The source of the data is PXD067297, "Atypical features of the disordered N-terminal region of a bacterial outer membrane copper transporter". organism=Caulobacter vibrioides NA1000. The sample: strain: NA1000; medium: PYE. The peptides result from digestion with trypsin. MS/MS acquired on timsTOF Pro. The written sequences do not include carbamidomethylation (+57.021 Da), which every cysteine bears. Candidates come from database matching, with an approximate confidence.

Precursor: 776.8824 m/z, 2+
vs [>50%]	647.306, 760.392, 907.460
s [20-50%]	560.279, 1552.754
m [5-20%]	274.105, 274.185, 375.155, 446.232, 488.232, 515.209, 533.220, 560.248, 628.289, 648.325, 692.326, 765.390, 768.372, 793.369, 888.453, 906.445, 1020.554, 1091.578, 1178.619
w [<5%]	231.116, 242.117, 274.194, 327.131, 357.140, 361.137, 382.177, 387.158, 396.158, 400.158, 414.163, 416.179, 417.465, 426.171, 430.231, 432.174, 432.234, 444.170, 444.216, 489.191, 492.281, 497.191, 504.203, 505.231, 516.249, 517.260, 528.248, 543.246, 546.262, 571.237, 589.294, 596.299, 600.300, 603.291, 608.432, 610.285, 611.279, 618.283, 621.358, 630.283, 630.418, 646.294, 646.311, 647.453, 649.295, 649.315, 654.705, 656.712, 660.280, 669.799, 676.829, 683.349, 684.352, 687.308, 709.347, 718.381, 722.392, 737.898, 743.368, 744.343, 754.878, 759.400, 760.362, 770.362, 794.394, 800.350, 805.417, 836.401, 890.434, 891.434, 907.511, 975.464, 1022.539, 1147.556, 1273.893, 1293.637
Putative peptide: TSADSALFLSNGDVR [almost certain]
Precursor mass error: -1.7 ppm
Intensity explained: 68%
Backbone bonds with an ion: 10 of 14
Protein match: TonB-dependent receptor (CCNA_02910, A0A0H3CBS1)
Organism: Caulobacter vibrioides
Observed mass: 1551.750 Da
Residues the ladder does not order: T1-A3, G12-D13, V14-R15
Peak assignments: 907.460 (y8); 760.392 (y7); 647.306 (y6); 1552.754 (parent); 560.279 (y5); 533.220 (b6); 1020.554 (y9); 1091.578 (y10); 1178.619 (y11); 628.289 (b7-H2O); 793.369 (b8); 446.232 (y4); 515.209 (b6-H2O); 888.453 (b9-H2O); 375.155 (b4); 768.372 (parent-NH3(2+)); 906.445 (b9); 274.105 (SAD internal); 274.185 (y2); 444.170 (b5-H2O); 743.368 (y7-NH3); 242.117 (b3-H2O); 646.311 (b7); 543.246 (y5-NH3); 630.283 (y6-NH3); 361.137 (SADS internal); 890.434 (y8-NH3); 1293.637 (y12); 357.140 (b4-H2O); 975.464 (b10-H2O)